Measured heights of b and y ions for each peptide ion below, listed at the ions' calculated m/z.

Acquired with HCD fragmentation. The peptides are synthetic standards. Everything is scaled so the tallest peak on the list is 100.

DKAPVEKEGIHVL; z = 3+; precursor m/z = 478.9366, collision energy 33
132.1019 23 y1
231.1703 53 y2
244.1292 72 b2
315.1663 86 b3
368.2292 37 y3
398.2398 13 y7 2+
412.2191 15 b4
449.2375 3 b8 2+
462.7611 6 y8 2+
477.7482 5 b9 2+
511.2875 27 b5
512.2953 13 y9 2+
534.2902 25 b10 2+
538.3348 24 y5
560.8217 100 y10 2+
596.3402 78 y11 2+
602.8196 51 b11 2+
640.3301 20 b6
652.3539 4 b12 2+
660.3877 2 y12 2+
667.3774 30 y6
768.4250 3 b7
795.4723 21 y7
924.5149 21 y8
1023.5833 9 y9
1067.5731 2 b10
1120.6361 2 y10

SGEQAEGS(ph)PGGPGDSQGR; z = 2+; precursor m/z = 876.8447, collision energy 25
232.1404 14 y2
274.1034 8 b3
360.1990 6 y3
402.1619 20 b4
447.2310 23 y4
473.1991 26 b5
562.2579 7 y5
602.2416 37 b6
659.2631 10 b7
676.2673 7 y14 2+
716.3322 37 y7
740.2966 16 y15 2+
773.3536 31 y8
830.3751 16 y9
927.4279 100 y10
980.3357 4 b10
1094.4263 8 y11
1151.4478 43 y12
1280.4904 20 y13
1351.5275 18 y14

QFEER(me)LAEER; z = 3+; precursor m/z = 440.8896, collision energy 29
175.1190 16 y1
304.1616 31 y2
394.2247 24 y6 2+
433.2041 20 y3
458.7460 65 y7 2+
504.2412 20 y4
523.2673 100 y8 2+
573.7749 4 b9 2+
596.8015 32 y9 2+
617.3253 10 y5

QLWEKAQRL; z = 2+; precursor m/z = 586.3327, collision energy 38
132.1019 3 y1
242.1499 14 b2
288.2030 8 y2
308.2005 5 y5 2+
416.2616 12 y3
428.2292 6 b3
465.7614 5 y7 2+
487.2987 45 y4
520.7855 12 b8 2+
615.3937 58 y5
744.4363 63 y6
930.5156 100 y7
1043.5996 8 y8

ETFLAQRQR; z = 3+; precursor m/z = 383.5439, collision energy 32
175.1190 16 y1
230.1430 2 y3 2+
231.0975 1 b2
294.1722 9 y4 2+
303.1775 6 y2
329.6908 100 y5 2+
386.2328 99 y6 2+
459.7670 79 y7 2+
510.2909 14 y8 2+
587.3372 1 y4
658.3743 4 y5

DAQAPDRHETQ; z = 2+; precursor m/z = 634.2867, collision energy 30
147.0764 100 y1
187.0713 9 b2
248.1241 8 y2
315.1299 24 b3
386.1670 12 b4
393.1805 40 y6 2+
441.7068 8 y7 2+
477.2254 7 y8 2+
510.7283 9 b9 2+
541.2547 2 y9 2+
561.2521 18 b10 2+
576.7733 6 y10 2+
670.3267 2 y5
754.3478 3 b7
882.4064 45 y7
891.4067 4 b8
953.4435 15 y8
1020.4493 7 b9
1121.4971 21 b10

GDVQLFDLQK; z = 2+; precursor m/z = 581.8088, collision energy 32
147.1128 20 y1
173.0557 14 b2
272.1241 42 b3
275.1714 28 y2
325.6790 4 y5 2+
388.2554 37 y3
400.1827 13 b4
446.2504 2 y7 2+
495.7846 1 y8 2+
503.2824 45 y4
513.2667 9 b5
650.3508 96 y5
660.3351 2 b6
763.4349 100 y6
891.4935 28 y7
990.5618 4 y8

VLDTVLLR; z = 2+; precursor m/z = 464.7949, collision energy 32
175.1190 17 y1
213.1598 13 b2
288.2030 4 y2
328.1867 3 b3
401.2871 11 y3
429.2344 5 b4
500.3555 9 y4
601.4032 31 y5
716.4301 100 y6
829.5142 24 y7

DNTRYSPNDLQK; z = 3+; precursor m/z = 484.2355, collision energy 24
147.1128 9 y1
230.0771 15 b2
244.1166 3 b4 2+
275.1714 6 y2
325.6483 4 b5 2+
357.6927 89 y6 2+
369.1643 10 b6 2+
388.2554 13 y3
401.2087 6 y7 2+
417.6907 4 b7 2+
474.7121 2 b8 2+
487.2259 11 b4
503.2824 27 y4
532.2256 3 b9 2+
560.7909 11 y9 2+
611.3148 84 y10 2+
617.3253 32 y5
650.2892 17 b5
652.7969 3 b11 2+
668.3362 10 y11 2+
714.3781 100 y6
737.3213 49 b6
801.4101 7 y7
834.3741 3 b7
948.4170 1 b8
964.4734 3 y8
1063.4440 2 b9

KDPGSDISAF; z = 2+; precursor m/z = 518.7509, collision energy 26
166.0863 100 y1
237.1234 35 y2
244.1292 9 b2
324.1554 10 y3
357.1768 2 b7 2+
398.2034 1 b4
400.6929 8 b8 2+
436.2114 6 b9 2+
485.2354 3 b5
600.2624 9 b6
713.3464 23 b7
793.3727 13 y8
800.3785 33 b8
871.4156 72 b9

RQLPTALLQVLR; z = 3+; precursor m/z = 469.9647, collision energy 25
175.1190 7 y1
248.1555 2 b4 2+
258.1686 4 y4 2+
285.1670 2 b2
288.2030 11 y2
298.6794 3 b5 2+
314.7107 12 y5 2+
334.1979 7 b6 2+
371.2527 5 y6 2+
387.2714 31 y3
390.7400 13 b7 2+
398.2510 14 b3
447.2820 6 b8 2+
505.8215 2 y9 2+
511.3113 1 b9 2+
515.3300 100 y4
560.8455 1 b10 2+
596.3515 12 b5
628.4141 66 y5
667.3886 74 b6
741.4981 17 y6
780.4727 59 b7
812.5353 8 y7
893.5567 7 b8
913.5829 3 y8
1021.6153 2 b9

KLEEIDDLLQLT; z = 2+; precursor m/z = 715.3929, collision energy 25
120.0655 7 y1
233.1496 49 y2
242.1863 2 b2
361.2082 15 y3
371.2289 4 b3
422.2083 2 b7 2+
474.2922 3 y4
478.7504 15 b8 2+
500.2715 5 b4
535.2924 33 b9 2+
599.3217 38 b10 2+
613.3555 16 b5
655.8638 20 b11 2+
728.3825 6 b6
843.4094 16 b7
956.4935 74 b8
1069.5775 64 b9
1197.6361 100 b10
1310.7202 2 b11

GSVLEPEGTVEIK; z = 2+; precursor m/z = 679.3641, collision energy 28
147.1128 2 y1
244.1292 17 b3
260.1969 2 y2
357.2133 9 b4
389.2395 2 y3
436.7398 13 y8 2+
486.2558 7 b5
488.3079 2 y4
646.3770 4 y6
775.4196 2 y7
872.4724 100 y8
1001.5150 26 y9
1114.5990 13 y10